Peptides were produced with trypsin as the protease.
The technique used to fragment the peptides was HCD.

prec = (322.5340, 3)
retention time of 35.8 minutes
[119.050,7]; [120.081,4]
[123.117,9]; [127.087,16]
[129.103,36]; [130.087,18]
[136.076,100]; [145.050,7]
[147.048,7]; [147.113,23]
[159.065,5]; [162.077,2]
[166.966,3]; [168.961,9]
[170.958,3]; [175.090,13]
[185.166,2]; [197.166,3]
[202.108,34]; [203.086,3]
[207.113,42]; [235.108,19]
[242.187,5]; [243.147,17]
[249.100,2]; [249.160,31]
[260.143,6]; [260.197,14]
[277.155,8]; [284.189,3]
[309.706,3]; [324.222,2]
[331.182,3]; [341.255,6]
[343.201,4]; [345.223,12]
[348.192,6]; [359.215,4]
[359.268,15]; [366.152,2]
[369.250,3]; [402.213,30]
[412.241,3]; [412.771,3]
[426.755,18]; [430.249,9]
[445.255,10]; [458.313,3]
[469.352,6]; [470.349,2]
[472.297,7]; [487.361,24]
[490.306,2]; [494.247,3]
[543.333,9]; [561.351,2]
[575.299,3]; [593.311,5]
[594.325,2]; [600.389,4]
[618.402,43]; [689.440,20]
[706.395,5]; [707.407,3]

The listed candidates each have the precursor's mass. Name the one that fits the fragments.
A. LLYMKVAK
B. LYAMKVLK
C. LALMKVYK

It's B: LYAMKVLK. Count the b and y ions that match: 2 for A, 12 for B and 2 for C.

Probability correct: 99%
Peak labels:
129.103 y1-H2O
130.087 y1-NH3
136.076 Imm-Y
147.113 y1
175.090 int AM-CO
203.086 int AM
207.113 int YA-CO
235.108 int YA
242.187 y2-H2O
249.160 a2
260.143 int MK
260.197 y2
277.155 b2
309.706 y5++
331.182 int AMK
341.255 y3-H2O
345.223 y6++
348.192 b3
359.215 int MKV
359.268 y3
366.152 int YAM
426.755 y7++
430.249 int AMKV
469.352 y4-H2O
472.297 int MKVL
487.361 y4
494.247 int YAMK
618.402 y5
689.440 y6
706.395 b6